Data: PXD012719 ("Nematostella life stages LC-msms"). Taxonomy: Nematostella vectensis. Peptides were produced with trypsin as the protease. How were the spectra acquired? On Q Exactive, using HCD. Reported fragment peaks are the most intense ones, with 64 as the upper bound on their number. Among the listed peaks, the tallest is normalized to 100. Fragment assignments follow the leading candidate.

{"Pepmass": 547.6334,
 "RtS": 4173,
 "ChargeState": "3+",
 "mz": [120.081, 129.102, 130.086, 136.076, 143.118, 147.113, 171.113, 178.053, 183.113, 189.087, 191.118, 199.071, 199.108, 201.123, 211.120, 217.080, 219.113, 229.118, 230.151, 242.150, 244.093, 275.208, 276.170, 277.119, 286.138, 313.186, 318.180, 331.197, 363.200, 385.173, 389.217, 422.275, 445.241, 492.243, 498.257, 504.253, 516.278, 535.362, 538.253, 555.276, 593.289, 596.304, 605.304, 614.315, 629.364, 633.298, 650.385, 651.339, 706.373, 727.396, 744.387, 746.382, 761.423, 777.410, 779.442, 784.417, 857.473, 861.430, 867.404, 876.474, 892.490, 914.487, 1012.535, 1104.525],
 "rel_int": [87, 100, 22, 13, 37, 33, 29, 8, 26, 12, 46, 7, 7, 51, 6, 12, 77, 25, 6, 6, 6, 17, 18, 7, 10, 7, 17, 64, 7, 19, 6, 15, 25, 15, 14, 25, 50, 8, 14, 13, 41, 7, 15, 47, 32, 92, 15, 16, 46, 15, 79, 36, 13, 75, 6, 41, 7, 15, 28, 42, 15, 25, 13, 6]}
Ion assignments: 147.11 = y1; 331.20 = y3; 445.24 = y4; 516.28 = y5; 629.36 = y6; 744.39 = y7; 857.47 = y8; 914.49 = y9; 706.37 = y14²⁺; 230.15 = b2; 614.32 = b6; 727.40 = b7; 784.42 = b8; 1012.54 = b10; 129.10 = y1-H2O; 130.09 = y1-NH3; 313.19 = y3-H2O; 199.11 = b4-NH3²⁺; 596.30 = b6-H2O; 498.26 = b10-NH3²⁺; 286.14 = int(TPS); 385.17 = int(PSAE); 555.28 = int(PSAEIG)
Best candidate: KTPSAEIGIDLANPSK - very strong, 99%
Modified residues: none
Cleavages seen: 10 of 15
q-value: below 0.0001
Protein match: Uncharacterized protein (NEMVEDRAFT_v1g236748, A7RYG0)
Location: 239-254
Protein's organism: Nematostella vectensis
Order not shown by the fragments: K1-T2, P3-E6, P14-S15